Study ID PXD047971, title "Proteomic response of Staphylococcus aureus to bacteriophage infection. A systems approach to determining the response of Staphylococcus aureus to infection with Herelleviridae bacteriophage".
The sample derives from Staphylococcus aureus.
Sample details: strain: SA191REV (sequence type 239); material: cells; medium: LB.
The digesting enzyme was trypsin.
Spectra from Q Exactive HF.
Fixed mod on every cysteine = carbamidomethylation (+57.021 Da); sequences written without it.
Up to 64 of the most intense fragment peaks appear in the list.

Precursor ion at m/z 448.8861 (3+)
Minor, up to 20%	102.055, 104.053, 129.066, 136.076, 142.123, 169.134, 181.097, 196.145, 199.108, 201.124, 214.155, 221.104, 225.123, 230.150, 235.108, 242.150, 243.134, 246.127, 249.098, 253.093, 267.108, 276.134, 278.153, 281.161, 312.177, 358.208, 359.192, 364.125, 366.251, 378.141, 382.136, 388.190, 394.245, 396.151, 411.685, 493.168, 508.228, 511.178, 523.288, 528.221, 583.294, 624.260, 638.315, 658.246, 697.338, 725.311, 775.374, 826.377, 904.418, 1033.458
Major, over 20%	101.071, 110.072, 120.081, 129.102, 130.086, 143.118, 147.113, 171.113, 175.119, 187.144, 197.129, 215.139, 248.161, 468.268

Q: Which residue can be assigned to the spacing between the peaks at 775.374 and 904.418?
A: The gap equals 129.044 and corresponds to glutamate (E), which has a residue mass of 129.043.

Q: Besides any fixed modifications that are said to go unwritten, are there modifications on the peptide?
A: None.

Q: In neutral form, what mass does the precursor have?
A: That works out to 1343.636 Da: (m/z − 1.00728) × 3.

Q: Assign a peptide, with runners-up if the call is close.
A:
#1 PTIEEHDFQTK - confident, 99%

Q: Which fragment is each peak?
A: immonium Q (101.071); immonium E (102.055); immonium H (110.072); immonium F (120.081); y1-H2O (129.102); y1-NH3 (130.086); y1 (147.113); a2 (171.113); b2-H2O (181.097); b2 (199.108); y2-H2O (230.150); y2 (248.161); y3-H2O (358.208); y3-NH3 (359.192); int. EHD-H2O (364.125); int. EEH-H2O (378.141); int. EHD (382.136); y6++ (388.190); int. EEH (396.151); b7++ (411.685); y8-H2O++ (508.228); int. EEHD (511.178); y4 (523.288); int. HDFQ (528.221); y5 (638.315); y6 (775.374); y7 (904.418); y8 (1033.458)

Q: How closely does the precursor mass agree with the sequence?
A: The m/z calculates to 448.8859, so the error is +0.5 ppm.

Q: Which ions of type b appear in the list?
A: b2 and b7.

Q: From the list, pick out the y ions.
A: y1, y2, y4, y5, y6, y7 and y8.